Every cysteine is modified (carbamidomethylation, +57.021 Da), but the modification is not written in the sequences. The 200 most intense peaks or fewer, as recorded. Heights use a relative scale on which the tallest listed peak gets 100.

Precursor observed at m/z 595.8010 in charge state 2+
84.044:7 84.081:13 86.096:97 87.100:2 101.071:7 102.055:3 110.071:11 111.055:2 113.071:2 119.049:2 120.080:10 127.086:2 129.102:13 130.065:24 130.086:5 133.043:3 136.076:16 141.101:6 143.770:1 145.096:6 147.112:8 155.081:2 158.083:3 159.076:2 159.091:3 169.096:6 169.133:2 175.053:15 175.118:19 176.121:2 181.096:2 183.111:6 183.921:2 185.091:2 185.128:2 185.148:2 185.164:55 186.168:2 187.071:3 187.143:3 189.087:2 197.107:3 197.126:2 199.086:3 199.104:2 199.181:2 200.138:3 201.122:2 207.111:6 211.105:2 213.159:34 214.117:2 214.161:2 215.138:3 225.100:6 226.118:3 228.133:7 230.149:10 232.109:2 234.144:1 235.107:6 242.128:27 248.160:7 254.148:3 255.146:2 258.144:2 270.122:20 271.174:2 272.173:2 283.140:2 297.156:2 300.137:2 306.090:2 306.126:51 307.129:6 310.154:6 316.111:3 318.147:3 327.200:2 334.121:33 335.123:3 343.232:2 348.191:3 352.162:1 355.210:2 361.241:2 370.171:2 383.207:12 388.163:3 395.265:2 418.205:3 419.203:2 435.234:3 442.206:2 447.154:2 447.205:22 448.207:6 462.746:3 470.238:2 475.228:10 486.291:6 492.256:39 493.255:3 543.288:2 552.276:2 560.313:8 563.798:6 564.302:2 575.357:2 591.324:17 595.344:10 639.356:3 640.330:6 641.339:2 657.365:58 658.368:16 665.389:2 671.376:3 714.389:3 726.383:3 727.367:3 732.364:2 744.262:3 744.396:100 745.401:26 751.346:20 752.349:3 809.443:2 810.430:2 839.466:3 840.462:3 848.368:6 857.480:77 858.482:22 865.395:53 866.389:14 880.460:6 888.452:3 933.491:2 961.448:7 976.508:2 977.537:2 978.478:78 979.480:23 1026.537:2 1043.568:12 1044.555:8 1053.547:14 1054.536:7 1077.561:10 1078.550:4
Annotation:
86.096: imm(L/I)
87.100: imm(L/I) M+1
159.076: GT internal
159.091: imm(W)
175.118: y1
176.121: y1 M+1
183.111: LS-H2O internal
185.091: SP internal
187.143: TI-CO internal
197.126: TI-H2O internal
201.122: LS internal
215.138: TI internal
270.122: b2-CH4SO
271.174: y2-NH3
306.126: a2
307.129: a2 M+1
316.111: b2-H2O
334.121: b2
335.123: b2 M+1
370.171: PNGT internal
383.207: b3-CH4SO
447.205: b3
448.207: b3 M+1
470.238: b4-CH4SO
543.288: y5-NH3
560.313: y5
563.798: precursor-CH4SO++
564.302: precursor-CH4SO++ M+1
639.356: y6-H2O
657.365: y6
658.368: y6 M+1
726.383: y7-H2O
727.367: y7-NH3
744.396: y7
745.401: y7 M+1
839.466: y8-H2O
840.462: y8-NH3
857.480: y8
858.482: y8 M+1
1026.537: y9-NH3
1043.568: y9
Candidates:
- M[Oxidation]WLSPNGTIR - almost certain
Elemental formula: C52H83N15O15S
Intensity explained: 45%
Backbone bonds with an ion: 6 of 9
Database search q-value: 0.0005
Species: Mytilus edulis

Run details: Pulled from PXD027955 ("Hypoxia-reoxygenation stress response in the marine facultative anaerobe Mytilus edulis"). This sample is of Mytilus edulis origin. Proteolysis: trypsin. The instrument was Q Exactive.